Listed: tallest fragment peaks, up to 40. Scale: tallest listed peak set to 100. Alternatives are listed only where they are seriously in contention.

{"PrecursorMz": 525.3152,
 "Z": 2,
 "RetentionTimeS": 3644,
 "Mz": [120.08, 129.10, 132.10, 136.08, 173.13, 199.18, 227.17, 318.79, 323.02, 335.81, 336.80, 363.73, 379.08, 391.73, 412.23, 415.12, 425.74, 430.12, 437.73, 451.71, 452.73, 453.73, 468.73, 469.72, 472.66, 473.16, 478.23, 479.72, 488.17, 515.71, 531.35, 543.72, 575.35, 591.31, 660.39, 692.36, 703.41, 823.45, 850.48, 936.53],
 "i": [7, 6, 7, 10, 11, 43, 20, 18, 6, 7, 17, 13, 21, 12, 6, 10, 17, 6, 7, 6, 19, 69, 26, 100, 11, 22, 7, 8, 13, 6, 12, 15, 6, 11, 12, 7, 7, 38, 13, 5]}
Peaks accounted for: 132.10 is y1, 136.08 is immonium Y, 199.18 is a2, 227.17 is b2, 412.23 is y7++, 478.23 is internal YEGK, 531.35 is y5, 660.39 is y6, 823.45 is y7, 936.53 is y8
Sequence: LLYEGKLTL
Reliability: very strong
Modified residues: none
Chemical formula: C50H84N10O14
Theoretical neutral mass: 1048.6168 Da
Mass error: -1.0 ppm
Observed mass: 1048.616 Da
Order taken from the database: G5-T8

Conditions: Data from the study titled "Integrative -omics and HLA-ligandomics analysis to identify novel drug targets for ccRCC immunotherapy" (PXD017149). The sample was prepared from Homo sapiens. No protease was added before measurement. Fragmentation by HCD; spectra measured on LTQ Orbitrap.